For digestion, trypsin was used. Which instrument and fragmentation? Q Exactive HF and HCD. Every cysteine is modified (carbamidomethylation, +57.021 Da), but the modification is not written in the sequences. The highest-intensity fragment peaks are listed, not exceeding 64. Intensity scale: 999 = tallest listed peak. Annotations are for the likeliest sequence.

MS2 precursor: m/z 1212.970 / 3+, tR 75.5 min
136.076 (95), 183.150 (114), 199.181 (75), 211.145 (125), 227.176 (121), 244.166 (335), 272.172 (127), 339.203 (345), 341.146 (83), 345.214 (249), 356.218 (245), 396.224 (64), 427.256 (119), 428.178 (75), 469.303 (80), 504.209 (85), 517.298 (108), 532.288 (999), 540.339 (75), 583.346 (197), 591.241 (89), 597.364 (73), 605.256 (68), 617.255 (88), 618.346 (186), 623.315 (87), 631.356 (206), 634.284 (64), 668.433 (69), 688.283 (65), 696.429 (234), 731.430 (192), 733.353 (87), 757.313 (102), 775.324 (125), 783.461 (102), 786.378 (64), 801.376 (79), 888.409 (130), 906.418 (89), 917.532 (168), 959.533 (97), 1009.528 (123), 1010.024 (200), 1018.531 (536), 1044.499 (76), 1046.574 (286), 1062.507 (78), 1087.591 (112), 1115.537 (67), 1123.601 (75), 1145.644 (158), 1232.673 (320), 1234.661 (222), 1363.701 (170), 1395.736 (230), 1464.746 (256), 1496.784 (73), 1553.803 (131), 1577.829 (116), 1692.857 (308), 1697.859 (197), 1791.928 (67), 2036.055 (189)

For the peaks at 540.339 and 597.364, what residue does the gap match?
A difference of 57.025 is observed; it matches glycine (G), residue mass 57.021.

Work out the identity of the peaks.
  244.166 y2 +PK
  345.214 y3 +T
  517.298 y5 +TA
  618.346 y6 +T
  731.430 y7 +I
  917.532 y9 +SV
  1046.574 y10 +E
  1145.644 y11 +V
  1232.673 y12 +S
  1395.736 y13 +Y
  1496.784 y14 +T
  1553.803 y15 +G
  1697.859 y17 +GS
  2036.055 y20 +PLQ
  1018.531 y20^2+
  227.176 b2 +LL
  356.218 b3 +E
  469.303 b4 +I
  540.339 b5 +A
  597.364 b6 +G
  696.429 b7 +V
  783.461 b8 +S
  1123.601 b11 +PNE
  1009.528 y20-H2O^2+
  1010.024 y20-NH3^2+
  199.181 a2
  668.433 a7
  183.150 int IP-CO
  211.145 int IP
  339.203 int PLQ
  341.146 int PNE
  396.224 int PLQG
  427.256 int LEIA
  428.178 int SPNE
  504.209 int PNEY
  605.256 int PNEYT
  136.076 Imm-Y

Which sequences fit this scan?
LLEIAGVSPNEYTTIPLQGSGTYSVESVITTATPK
Assignment confidence: 0.99